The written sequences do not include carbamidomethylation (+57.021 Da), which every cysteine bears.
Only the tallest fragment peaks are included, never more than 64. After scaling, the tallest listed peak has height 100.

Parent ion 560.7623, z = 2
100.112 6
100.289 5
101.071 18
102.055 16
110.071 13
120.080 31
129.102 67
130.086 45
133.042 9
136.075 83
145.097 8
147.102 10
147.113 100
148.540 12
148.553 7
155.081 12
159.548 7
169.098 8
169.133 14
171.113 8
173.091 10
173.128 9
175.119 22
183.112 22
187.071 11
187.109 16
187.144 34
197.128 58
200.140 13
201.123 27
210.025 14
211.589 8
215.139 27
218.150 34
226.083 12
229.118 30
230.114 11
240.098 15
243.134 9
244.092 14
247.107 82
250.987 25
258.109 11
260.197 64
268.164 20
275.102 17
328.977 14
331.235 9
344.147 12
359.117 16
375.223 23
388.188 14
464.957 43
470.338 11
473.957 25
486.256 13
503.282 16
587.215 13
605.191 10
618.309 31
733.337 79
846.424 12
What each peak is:
ion	m/z
y1+	147.113
imm Y	136.075
a2+	247.107
y6+	733.337
y1-H2O+	129.102
y2+	260.197
y1-NH3+	130.086
y5+	618.309
int LD	229.118
int LD-CO	201.123
y3+	375.223
imm Q	101.071
b2+	275.102
int DDQ	359.117
y4+	503.282
int DQ	244.092
b3+	388.188
y4-NH3+	486.256
y7+	846.424
int LDD	344.147
Sequence: (pyro)-QYLDDQDLK
Match confidence: firm, 99%
Not ruled out: none
Elemental formula: C49H73N11O19
Calculated mass: 1119.5084 Da
Precursor mass error: +1.5 ppm
Bonds covered: 7 of 8
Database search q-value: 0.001
Neutral mass: 1119.510 Da

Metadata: The sample material stems from Xenopus laevis. The sample: material: egg extract replicating chromatin; fraction: band 04. Proteins were subjected to digestion with trypsin. Acquisition instrument: Orbitrap Fusion Lumos.